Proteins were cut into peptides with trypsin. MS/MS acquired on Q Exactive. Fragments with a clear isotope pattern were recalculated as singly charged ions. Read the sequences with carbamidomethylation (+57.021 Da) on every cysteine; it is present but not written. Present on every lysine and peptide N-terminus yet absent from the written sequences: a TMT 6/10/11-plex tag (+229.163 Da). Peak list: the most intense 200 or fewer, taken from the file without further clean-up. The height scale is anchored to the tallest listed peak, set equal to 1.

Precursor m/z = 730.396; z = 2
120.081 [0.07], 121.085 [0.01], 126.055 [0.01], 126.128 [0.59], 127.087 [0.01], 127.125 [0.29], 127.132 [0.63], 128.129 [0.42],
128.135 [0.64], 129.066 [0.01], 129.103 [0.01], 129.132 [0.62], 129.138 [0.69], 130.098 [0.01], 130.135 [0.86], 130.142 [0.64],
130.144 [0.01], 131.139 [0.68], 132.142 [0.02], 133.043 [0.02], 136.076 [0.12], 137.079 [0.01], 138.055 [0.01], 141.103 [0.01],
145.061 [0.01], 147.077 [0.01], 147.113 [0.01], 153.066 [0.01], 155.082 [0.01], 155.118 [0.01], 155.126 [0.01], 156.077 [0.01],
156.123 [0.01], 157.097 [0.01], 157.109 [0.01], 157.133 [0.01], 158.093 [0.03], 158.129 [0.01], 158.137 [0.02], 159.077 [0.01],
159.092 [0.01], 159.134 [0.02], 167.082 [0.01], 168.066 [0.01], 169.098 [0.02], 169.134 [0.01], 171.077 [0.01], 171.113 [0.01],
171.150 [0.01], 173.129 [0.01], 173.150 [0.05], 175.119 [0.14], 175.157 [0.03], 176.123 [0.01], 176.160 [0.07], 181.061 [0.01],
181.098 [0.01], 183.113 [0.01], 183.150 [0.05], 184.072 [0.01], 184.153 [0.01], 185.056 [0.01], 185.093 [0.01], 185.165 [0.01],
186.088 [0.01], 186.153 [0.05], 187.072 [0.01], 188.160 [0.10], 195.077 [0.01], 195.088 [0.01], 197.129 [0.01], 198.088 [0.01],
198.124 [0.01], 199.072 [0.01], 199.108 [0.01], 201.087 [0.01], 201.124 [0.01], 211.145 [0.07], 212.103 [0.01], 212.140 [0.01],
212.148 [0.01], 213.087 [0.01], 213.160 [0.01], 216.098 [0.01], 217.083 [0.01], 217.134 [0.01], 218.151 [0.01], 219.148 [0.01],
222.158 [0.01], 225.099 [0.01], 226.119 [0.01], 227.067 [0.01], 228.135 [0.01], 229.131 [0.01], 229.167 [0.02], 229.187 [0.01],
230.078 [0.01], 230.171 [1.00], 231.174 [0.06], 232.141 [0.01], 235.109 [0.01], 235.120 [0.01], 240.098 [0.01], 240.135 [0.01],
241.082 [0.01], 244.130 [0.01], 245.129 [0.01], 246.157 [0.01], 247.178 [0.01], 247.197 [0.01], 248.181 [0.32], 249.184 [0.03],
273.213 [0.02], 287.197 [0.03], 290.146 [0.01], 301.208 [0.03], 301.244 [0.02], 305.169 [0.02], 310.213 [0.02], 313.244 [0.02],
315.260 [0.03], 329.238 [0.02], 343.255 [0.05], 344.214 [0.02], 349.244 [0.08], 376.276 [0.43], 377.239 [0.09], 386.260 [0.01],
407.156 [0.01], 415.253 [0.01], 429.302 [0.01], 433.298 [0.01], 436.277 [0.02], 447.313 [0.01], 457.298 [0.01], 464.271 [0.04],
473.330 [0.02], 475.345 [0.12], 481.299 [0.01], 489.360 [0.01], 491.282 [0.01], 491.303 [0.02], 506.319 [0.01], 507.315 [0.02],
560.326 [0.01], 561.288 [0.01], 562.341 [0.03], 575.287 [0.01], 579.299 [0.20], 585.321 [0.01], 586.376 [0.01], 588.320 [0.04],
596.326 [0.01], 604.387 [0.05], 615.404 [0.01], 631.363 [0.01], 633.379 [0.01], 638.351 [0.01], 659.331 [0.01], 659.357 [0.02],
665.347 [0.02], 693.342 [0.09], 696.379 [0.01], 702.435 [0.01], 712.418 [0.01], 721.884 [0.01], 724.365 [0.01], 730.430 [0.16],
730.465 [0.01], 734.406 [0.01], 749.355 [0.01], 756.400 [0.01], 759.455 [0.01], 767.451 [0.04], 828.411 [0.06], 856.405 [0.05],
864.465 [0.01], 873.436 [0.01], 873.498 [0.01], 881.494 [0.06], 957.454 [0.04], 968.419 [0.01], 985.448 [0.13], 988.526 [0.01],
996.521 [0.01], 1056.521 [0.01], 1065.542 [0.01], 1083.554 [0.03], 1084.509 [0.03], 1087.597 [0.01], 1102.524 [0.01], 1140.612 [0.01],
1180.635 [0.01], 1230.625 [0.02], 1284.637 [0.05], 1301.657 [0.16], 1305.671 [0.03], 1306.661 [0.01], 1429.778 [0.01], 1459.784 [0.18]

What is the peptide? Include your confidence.
FSDNYEVK (99%)

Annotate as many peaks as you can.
[(230.171, "tag ion"), (130.135, "reporter ion"), (129.138, "reporter ion"), (131.139, "reporter ion"), (130.142, "reporter ion"), (128.135, "reporter ion"), (127.132, "reporter ion"), (129.132, "reporter ion"), (126.128, "reporter ion"), (376.276, "y1"), (128.129, "reporter ion"), (127.125, "reporter ion"), (579.299, "b3"), (1459.784, "precursor"), (985.448, "b6"), (475.345, "y2"), (136.076, "imm Y"), (377.239, "b1"), (693.342, "b4"), (349.244, "a1"), (120.081, "imm F"), (231.174, "tag ion iso1"), (828.411, "a5"), (881.494, "y5"), (604.387, "y3"), (856.405, "b5"), (464.271, "b2"), (767.451, "y4"), (957.454, "a6"), (1083.554, "y7"), (1084.509, "b7"), (436.277, "a2"), (132.142, "reporter ion iso1"), (665.347, "a4"), (996.521, "y6"), (561.288, "b3-H2O"), (721.884, "precursor-NH3++"), (586.376, "y3-H2O"), (407.156, "internal-NYE"), (137.079, "imm Y iso1"), (864.465, "y5-NH3"), (121.085, "imm F iso1"), (1056.521, "a7"), (968.419, "b6-NH3"), (130.144, "reporter ion"), (1065.542, "y7-H2O")]

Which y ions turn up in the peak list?
y1, y2, y3, y4, y5, y6 and y7.

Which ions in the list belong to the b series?
b1, b2, b3, b4, b5, b6 and b7.